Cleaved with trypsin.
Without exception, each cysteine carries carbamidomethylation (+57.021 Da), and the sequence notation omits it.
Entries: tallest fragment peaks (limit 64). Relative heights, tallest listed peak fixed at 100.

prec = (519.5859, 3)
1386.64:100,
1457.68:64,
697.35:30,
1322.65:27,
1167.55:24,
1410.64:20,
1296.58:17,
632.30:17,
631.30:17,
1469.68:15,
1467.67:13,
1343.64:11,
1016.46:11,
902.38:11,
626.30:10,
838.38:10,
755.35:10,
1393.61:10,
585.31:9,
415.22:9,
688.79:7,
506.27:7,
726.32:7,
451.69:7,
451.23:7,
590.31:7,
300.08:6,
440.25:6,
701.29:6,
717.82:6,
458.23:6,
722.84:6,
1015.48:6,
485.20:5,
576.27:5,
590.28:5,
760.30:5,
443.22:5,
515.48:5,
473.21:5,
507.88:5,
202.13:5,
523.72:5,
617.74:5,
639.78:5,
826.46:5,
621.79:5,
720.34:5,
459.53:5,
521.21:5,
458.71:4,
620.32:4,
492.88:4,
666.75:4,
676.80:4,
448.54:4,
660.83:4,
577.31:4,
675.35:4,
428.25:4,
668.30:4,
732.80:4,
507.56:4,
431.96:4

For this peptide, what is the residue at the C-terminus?
Residue: arginine (R).

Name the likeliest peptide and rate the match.
VAGSNLLM[Oxidation]ECYKR (near certain)

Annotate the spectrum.
1386.64	y11
1457.68	y12
1322.65	y11-CH4SO
902.38	y6
626.30	y4
838.38	y6-CH4SO
755.35	y5
451.69	y6^2
621.79	y9^2
720.34	y12-H2O^2

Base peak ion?
The ion at m/z 1386.64 is y11, corresponding to the last 11 residues (GSNLLMECYKR), charge 1+.